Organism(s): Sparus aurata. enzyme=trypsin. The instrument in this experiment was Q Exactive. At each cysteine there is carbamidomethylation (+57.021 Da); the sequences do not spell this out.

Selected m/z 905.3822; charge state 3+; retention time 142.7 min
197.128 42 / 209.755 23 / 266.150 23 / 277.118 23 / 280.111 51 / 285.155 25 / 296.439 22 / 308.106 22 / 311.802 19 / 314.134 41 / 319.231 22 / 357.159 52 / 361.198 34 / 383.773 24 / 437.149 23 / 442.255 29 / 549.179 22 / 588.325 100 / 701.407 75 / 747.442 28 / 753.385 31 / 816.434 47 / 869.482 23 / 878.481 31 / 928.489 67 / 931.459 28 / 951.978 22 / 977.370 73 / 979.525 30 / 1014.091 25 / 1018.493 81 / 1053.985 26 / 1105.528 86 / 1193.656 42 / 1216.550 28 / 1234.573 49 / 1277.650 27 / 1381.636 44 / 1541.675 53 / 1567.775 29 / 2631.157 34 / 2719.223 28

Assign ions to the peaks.
mz,ion
197.13,int PV
277.12,int FE
280.11,int CF-CO
308.11,int CF
357.16,int PVC
361.20,y2
437.15,int CFE
549.18,b4
588.33,y5
701.41,y6
816.43,y7
931.46,y8
977.37,b8
1018.49,y9
1105.53,y10
1216.55,y11-H2O
1234.57,y11
1381.64,y12
1541.68,y13

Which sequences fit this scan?
CCLDEGLEPVCFESSDDIGGLWR
Est. probability: 0.90

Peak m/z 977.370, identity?
It is b8 at m/z 977.370: the first 8 residues (CCLDEGLE), charge 1+.

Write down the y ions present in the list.
y2, y5, y6, y7, y8, y9, y10, y11, y12 and y13.